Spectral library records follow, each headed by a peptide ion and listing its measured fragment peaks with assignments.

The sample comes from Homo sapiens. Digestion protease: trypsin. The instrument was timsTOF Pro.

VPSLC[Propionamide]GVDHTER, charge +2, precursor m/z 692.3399
224.101, 499
228.136, 463
272.199, 705
275.179, 639
285.203, 543
331.192, 632
384.223, 492
397.238, 712 (b4)
446.170, 485 (internal C[Propionamide]GVD)
447.229, 595
466.300, 529
470.338, 543
472.228, 470
486.202, 837
499.251, 756
503.263, 463
504.322, 617
513.762, 889
516.249, 793
542.270, 2710 (y4)
548.267, 683
550.763, 1395 (y9(2+))
555.230, 463
581.286, 668
594.277, 514 (y10(2+))
594.373, 947
594.779, 690 (y10(2+) M+1)
595.278, 720 (y10(2+) M+2)
599.781, 632
607.269, 521
608.796, 551
620.342, 470
627.397, 720
628.311, 925 (b6)
634.318, 624
634.406, 661
635.760, 1035
639.297, 742 (y5-H2O)
642.805, 10000 (y11(2+))
642.827, 573
657.297, 2202 (y5)
668.318, 521
675.346, 529
683.335, 624 (precursor-H2O(2+))
684.342, 632
714.324, 764
772.367, 793
813.386, 5449 (y7)
815.383, 1050
842.416, 969 (b8)
881.395, 521
886.446, 514
889.482, 580
896.448, 463
925.463, 565
987.415, 2026
987.439, 2056 (y8)
989.435, 1622
1099.584, 492
1100.504, 1263 (y9)
1140.516, 800
1187.546, 2820 (y10)
1187.573, 911
1213.515, 551
Estimated confidence: 99%

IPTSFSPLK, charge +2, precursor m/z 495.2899
270.182, 479
280.132, 568
288.104, 425
335.641, 443
353.222, 418
357.252, 3445 (y3)
372.207, 743
378.162, 575
378.648, 410
382.705, 493
384.180, 493
392.157, 407
396.199, 443
405.212, 836
407.673, 800
415.174, 468
417.121, 1017
420.735, 917
421.873, 439
423.186, 414 (internal TSFS)
426.269, 539 (y4-H2O)
438.747, 4209 (y8(2+))
441.803, 3091
444.280, 2053 (y4)
444.296, 432
461.173, 718
464.743, 750
471.711, 668
479.715, 621
485.709, 1453
486.215, 1495
487.778, 532
490.290, 682
501.283, 403
502.233, 557
505.250, 407
520.241, 2163 (internal PTSFS)
530.228, 479
562.254, 571
591.205, 682
591.352, 1107 (y5)
617.296, 482 (internal PTSFSP)
617.316, 539
633.331, 1203 (b6)
634.322, 432
678.380, 7285 (y6)
680.380, 964
692.360, 432
702.376, 439
707.380, 511
712.367, 468 (b7-H2O)
730.376, 610 (b7)
738.402, 807
761.414, 1656 (y7-H2O)
777.451, 586
778.389, 461
779.428, 10000 (y7)
789.414, 1564
791.419, 428
843.450, 550 (b8)
850.433, 493
860.336, 414
860.444, 568
876.484, 9102 (y8)
Estimated confidence: 99%

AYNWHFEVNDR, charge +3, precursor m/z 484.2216
241.069, 797
263.136, 929
273.135, 1621
307.119, 1147
336.145, 1033
340.047, 730
352.127, 730
376.095, 815
380.476, 1147
391.072, 1337
404.113, 1061
404.189, 1090 (y3)
411.643, 900
421.179, 758
435.657, 948
437.667, 797
438.191, 2399 (internal NWH)
458.721, 1071 (y7(2+))
461.219, 787
461.570, 1119
467.196, 1176
492.224, 1005
503.252, 2493 (y4)
505.222, 815
517.117, 881
519.196, 825
519.221, 1128
524.690, 891
526.745, 1128
543.251, 739 (y8-NH3(2+))
543.751, 1573
557.184, 758
559.725, 995
569.248, 739
582.742, 739
591.759, 1071
593.251, 1204
600.270, 797 (y9-NH3(2+))
602.294, 900
606.750, 967
608.783, 3584 (y9(2+))
609.273, 1071
614.764, 919
621.176, 758
632.303, 7998 (y5)
633.297, 919
650.349, 900
655.824, 967
673.289, 777
681.791, 1052 (y10-NH3(2+))
682.805, 844
684.149, 948
690.312, 3782 (y10(2+))
690.805, 2654
695.801, 1611
720.321, 1659
725.266, 967
742.311, 919
779.371, 10000 (y6)
781.364, 1299
781.388, 749
916.428, 3640 (y7)
918.366, 768
1083.428, 758
Estimated confidence: 99%